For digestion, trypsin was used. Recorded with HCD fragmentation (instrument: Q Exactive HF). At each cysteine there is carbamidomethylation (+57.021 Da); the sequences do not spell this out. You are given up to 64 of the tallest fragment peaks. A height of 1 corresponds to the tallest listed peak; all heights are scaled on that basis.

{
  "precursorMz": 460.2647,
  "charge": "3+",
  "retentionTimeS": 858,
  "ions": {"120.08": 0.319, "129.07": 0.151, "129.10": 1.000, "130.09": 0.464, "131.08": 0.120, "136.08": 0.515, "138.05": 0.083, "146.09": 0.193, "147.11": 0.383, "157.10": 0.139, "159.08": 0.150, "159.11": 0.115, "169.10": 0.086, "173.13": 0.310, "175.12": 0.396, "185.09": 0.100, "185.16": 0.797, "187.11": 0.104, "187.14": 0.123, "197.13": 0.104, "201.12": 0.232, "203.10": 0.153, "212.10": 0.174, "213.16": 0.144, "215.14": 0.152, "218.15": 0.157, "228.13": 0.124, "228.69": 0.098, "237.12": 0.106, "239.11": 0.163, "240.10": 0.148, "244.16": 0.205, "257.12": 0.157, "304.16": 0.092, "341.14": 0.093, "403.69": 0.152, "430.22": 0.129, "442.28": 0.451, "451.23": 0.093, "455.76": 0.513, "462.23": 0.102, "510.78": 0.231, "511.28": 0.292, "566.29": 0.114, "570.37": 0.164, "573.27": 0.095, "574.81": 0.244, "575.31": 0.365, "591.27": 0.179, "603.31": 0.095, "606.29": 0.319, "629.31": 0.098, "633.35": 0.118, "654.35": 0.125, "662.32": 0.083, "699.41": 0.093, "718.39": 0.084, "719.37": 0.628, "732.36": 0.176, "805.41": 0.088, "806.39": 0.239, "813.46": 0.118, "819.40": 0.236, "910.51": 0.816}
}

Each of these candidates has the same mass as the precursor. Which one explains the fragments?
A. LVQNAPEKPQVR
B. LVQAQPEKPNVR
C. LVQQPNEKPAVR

The answer is C, LVQQPNEKPAVR.

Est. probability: 99%
Peak annotations: 175.12 is y1, 185.16 is a2, 213.16 is b2, 341.14 is internal-PNE, 442.28 is y4, 455.76 is y8(2+), 510.78 is y9-H2O(2+), 511.28 is y9-NH3(2+), 566.29 is internal-PNEKP, 570.37 is y5, 574.81 is y10-H2O(2+), 575.31 is y10-NH3(2+), 633.35 is y11(2+), 699.41 is y6, 813.46 is y7, 910.51 is y8